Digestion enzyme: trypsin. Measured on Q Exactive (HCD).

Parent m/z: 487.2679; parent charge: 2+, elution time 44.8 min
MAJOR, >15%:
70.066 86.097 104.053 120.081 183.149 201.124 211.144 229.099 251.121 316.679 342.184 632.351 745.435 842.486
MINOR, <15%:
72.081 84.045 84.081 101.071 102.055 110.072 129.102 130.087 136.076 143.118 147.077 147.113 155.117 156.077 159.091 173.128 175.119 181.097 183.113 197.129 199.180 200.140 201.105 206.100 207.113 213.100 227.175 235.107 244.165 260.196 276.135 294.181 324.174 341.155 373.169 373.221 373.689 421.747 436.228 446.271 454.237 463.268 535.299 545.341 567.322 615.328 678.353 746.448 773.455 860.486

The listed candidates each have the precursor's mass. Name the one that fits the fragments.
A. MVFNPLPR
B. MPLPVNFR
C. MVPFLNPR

It's B: MPLPVNFR. Looking at matched b and y ions, we get 3 for A, 11 for B and 3 for C.

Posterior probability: 99%
Ions assigned: imm P at 70.066, imm V at 72.081, imm L/I at 86.097, imm M at 104.053, imm F at 120.081, y1+ at 175.119, int(PL-CO) at 183.149, int(PV) at 197.129, a2+ at 201.105, int(PL) at 211.144, b2+ at 229.099, y5++ at 316.679, b3-H2O+ at 324.174, b3+ at 342.184, y6++ at 373.221, y7++ at 421.747, y3+ at 436.228, y4+ at 535.299, y5-NH3+ at 615.328, y5+ at 632.351, y6+ at 745.435, y7+ at 842.486